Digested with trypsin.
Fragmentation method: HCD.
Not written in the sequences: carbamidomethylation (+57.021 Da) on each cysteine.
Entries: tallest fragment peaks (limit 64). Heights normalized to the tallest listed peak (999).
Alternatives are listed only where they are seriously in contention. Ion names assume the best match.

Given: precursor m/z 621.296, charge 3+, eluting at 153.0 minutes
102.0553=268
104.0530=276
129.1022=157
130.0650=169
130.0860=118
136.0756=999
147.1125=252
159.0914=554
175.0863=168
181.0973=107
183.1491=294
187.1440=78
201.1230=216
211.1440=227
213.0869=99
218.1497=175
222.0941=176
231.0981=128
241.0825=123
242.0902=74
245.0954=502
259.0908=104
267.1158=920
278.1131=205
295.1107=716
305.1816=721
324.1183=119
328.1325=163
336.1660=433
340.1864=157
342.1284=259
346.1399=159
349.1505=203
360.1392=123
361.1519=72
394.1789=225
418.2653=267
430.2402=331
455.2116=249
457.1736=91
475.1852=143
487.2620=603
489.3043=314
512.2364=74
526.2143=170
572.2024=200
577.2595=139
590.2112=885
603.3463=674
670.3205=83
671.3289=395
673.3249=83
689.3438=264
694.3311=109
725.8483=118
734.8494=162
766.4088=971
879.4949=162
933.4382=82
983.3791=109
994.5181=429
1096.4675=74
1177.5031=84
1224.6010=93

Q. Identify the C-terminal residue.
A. The residue is lysine (K).

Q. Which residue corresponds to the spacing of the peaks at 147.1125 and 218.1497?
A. Difference 71.0372, in line with alanine (A) (residue mass 71.0371).

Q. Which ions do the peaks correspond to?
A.
147.1125: y1
218.1497: y2
305.1816: y3
418.2653: y4
489.3043: y5
603.3463: y6
766.4088: y7
879.4949: y8
994.5181: y9
1224.6010: y11
734.8494: y13^2+
295.1107: b2
394.1789: b3
983.3791: b8
1096.4675: b9
129.1022: y1-18
130.0860: y1-17
201.1230: y2-17
725.8483: y13-18^2+
267.1158: a2
213.0869: internal-TE-18
231.0981: internal-TE
245.0954: internal-PM[Oxidation]
278.1131: internal-YN
328.1325: internal-PM[Oxidation]T-18
346.1399: internal-PM[Oxidation]T
349.1505: internal-YNA
475.1852: internal-PM[Oxidation]TE
590.2112: internal-PM[Oxidation]TED
102.0553: Imm-E
104.0530: Imm-M
136.0756: Imm-Y

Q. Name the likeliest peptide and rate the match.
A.
- MYVPM[Oxidation]TEDIYNAISAK, probability 99%

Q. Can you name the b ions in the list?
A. b2, b3, b8 and b9.

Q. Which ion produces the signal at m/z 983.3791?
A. The peak at m/z 983.3791 belongs to b8, i.e. the first 8 residues (MYVPMTED), charge 1+.

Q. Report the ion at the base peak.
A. The peak at m/z 136.0756 comes from Imm-Y, that is, the immonium ion of tyrosine.